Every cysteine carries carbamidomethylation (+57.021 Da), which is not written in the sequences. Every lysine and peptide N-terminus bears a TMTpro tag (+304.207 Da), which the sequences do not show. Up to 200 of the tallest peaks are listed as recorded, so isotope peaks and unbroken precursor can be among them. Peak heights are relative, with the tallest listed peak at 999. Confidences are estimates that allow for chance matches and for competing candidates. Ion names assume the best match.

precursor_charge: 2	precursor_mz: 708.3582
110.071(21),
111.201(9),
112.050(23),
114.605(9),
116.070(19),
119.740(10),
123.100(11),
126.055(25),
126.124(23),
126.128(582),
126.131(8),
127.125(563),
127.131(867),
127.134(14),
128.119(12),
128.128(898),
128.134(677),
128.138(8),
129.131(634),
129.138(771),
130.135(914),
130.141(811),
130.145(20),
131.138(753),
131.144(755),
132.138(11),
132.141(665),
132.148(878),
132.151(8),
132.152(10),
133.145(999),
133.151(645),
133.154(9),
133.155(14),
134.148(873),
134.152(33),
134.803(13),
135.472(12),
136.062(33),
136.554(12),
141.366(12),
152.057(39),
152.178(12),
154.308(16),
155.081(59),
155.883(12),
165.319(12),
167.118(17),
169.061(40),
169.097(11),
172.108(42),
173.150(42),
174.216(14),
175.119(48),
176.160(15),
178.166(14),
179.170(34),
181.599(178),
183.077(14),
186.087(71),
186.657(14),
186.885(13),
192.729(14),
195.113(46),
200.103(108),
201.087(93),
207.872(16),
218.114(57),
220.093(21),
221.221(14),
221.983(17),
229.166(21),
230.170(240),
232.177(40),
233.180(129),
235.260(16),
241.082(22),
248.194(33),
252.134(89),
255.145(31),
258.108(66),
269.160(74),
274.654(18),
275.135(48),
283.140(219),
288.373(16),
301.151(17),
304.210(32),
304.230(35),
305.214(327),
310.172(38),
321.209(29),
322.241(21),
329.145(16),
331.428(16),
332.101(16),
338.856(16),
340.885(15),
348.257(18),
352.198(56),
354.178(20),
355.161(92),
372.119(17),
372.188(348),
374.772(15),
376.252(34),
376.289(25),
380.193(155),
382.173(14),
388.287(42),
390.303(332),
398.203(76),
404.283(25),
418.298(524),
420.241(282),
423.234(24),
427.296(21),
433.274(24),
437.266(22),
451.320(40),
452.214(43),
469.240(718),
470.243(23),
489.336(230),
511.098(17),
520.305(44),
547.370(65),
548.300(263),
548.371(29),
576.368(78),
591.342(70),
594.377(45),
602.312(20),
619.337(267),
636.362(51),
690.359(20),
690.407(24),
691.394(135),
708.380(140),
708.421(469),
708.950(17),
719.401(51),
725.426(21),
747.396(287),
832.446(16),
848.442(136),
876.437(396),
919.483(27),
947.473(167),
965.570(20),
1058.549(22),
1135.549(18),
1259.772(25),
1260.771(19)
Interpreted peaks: [(218.114, "y2"), (275.135, "y3"), (372.188, "y4"), (469.240, "y5"), (420.241, "b1"), (548.300, "b2"), (619.337, "b3"), (747.396, "b4"), (876.437, "b5"), (947.473, "b6"), (200.103, "y2-H2O"), (201.087, "y2-NH3"), (258.108, "y3-NH3"), (354.178, "y4-H2O"), (355.161, "y4-NH3"), (452.214, "y5-NH3"), (602.312, "b3-NH3"), (520.305, "a2"), (591.342, "a3"), (719.401, "a4"), (848.442, "a5"), (919.483, "a6"), (252.134, "internal PPG"), (283.140, "internal PGQ"), (329.145, "internal AQE"), (380.193, "internal PPGQ"), (305.214, "cleaved tag"), (126.124, "reporter ion"), (126.128, "reporter ion"), (126.131, "reporter ion"), (127.125, "reporter ion"), (127.131, "reporter ion"), (127.134, "reporter ion"), (128.128, "reporter ion"), (128.134, "reporter ion"), (128.138, "reporter ion"), (129.131, "reporter ion"), (129.138, "reporter ion"), (130.135, "reporter ion"), (130.141, "reporter ion"), (130.145, "reporter ion"), (131.138, "reporter ion"), (131.144, "reporter ion"), (132.138, "reporter ion"), (132.141, "reporter ion"), (132.148, "reporter ion"), (132.151, "reporter ion"), (132.152, "reporter ion"), (133.145, "reporter ion"), (133.151, "reporter ion"), (133.154, "reporter ion"), (133.155, "reporter ion"), (134.148, "reporter ion"), (134.152, "reporter ion"), (470.243, "y5+i")]
ID: DQAQEAPPGQA
Match probability: 0.99
Other candidates: n/a
Mods: only the fixed ones
Theoretical neutral mass: 1414.7013 Da
Mass error: +0.4 ppm
Bond coverage: 9 of 10
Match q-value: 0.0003
Stretches of unproven order: Q10-A11

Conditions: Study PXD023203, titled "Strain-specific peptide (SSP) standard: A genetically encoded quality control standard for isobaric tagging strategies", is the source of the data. Derived from Mus musculus. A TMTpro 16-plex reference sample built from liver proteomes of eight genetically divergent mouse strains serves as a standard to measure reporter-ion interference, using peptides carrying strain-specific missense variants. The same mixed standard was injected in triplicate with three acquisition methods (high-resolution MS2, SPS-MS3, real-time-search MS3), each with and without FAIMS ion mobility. Conditions of this sample: material: liver; mixed channels: liver from 8 mouse strains (129S1/SvImJ, A/J, C57BL/6J, CAST/EiJ, NOD/ShiLtJ, NZO/HlLtJ, PWK/PhJ, WSB/EiJ). Protein digestion was performed with trypsin. Fragmentation by HCD; spectra measured on Orbitrap Eclipse.